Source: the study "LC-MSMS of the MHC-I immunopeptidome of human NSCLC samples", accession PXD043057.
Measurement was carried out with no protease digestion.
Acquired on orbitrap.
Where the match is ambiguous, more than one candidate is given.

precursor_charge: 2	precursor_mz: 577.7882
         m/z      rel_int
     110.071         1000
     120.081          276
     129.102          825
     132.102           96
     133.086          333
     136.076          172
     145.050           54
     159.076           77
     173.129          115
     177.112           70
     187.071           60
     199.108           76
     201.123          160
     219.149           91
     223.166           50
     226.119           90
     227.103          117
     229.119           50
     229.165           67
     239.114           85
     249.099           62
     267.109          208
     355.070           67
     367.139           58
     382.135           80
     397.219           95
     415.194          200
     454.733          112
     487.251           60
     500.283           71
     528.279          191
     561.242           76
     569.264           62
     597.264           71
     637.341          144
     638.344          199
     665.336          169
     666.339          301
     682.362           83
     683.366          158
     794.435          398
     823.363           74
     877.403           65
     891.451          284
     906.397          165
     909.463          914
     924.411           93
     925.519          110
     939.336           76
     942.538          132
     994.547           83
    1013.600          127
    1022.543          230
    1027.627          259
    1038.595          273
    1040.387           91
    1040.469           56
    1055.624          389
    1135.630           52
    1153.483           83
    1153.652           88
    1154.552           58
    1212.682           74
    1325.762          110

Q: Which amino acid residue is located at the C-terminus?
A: L/I, that is, leucine or isoleucine.

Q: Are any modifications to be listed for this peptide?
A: No modification to report.

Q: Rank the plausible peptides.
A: HEDKSPETVL (99%)

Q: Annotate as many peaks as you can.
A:
ion	m/z
imm. H	110.071
b2+	267.109
b8-H2O+	906.397
y1+	132.102
b8+	924.411
a2+	239.114
b3+	382.135
b7+	823.363
b5+	597.264
b2-H2O+	249.099

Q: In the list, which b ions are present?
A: b2, b3, b5, b7 and b8.

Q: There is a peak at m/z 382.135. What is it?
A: The m/z 382.135 peak is b3+, meaning the first 3 residues (HED), charge 1+.